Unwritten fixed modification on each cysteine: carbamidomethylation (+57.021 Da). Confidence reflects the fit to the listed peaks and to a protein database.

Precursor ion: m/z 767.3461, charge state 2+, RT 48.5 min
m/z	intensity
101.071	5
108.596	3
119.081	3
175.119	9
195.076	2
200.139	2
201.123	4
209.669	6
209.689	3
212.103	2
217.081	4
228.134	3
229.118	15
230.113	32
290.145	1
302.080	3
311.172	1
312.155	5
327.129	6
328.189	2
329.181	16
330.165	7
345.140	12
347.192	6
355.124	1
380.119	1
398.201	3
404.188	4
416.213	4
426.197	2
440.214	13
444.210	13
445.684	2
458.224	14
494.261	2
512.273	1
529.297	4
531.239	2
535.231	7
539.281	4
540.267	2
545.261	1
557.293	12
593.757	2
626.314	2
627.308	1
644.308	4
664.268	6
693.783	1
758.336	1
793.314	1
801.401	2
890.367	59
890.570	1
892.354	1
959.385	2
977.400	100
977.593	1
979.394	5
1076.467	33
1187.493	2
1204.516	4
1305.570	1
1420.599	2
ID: IDTQVSPEEMNDR (0.99)
Modified residues: none; Calculated mass: 1532.6777 Da; Share of listed intensity explained: 88%; Observed mass: 1532.678 Da
Interpreted peaks:
101.071	5	imm Q
108.596	3	?
119.081	3	?
175.119	9	y1
195.076	2	?
200.139	2	internal QV-28
201.123	4	a2
209.669	6	?
209.689	3	?
212.103	2	internal TQ-18
217.081	4	internal DT
228.134	3	internal QV
229.118	15	b2
230.113	32	internal TQ
290.145	1	y2
302.080	3	?
311.172	1	internal TQV-18
312.155	5	b3-18
327.129	6	internal DTQ-18
328.189	2	?
329.181	16	internal TQV
330.165	7	b3
345.140	12	internal DTQ
347.192	6	?
355.124	1	?
380.119	1	?
398.201	3	?
404.188	4	y3
416.213	4	internal TQVS
426.197	2	?
440.214	13	b4-18
444.210	13	internal DTQV
445.684	2	y7^2
458.224	14	b4
494.261	2	?
512.273	1	?
529.297	4	a5
531.239	2	?
535.231	7	y4
539.281	4	b5-18
540.267	2	b5-17
545.261	1	?
557.293	12	b5
593.757	2	y10-18^2
626.314	2	b6-18
627.308	1	?
644.308	4	?
664.268	6	y5
693.783	1	?
758.336	1	prec-18^2
793.314	1	y6
801.401	2	?
890.367	59	y7
890.570	1	?
892.354	1	?
959.385	2	y8-18
977.400	100	y8
977.593	1	?
979.394	5	?
1076.467	33	y9
1187.493	2	y10-17
1204.516	4	y10
1305.570	1	y11
1420.599	2	y12

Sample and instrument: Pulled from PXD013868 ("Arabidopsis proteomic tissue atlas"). Biological source: Arabidopsis thaliana. Recorded for this sample: strain: Columbia-0; genotype: wild type. The proteins had been digested by trypsin. MS instrument: Q Exactive HF | fragmentation: HCD.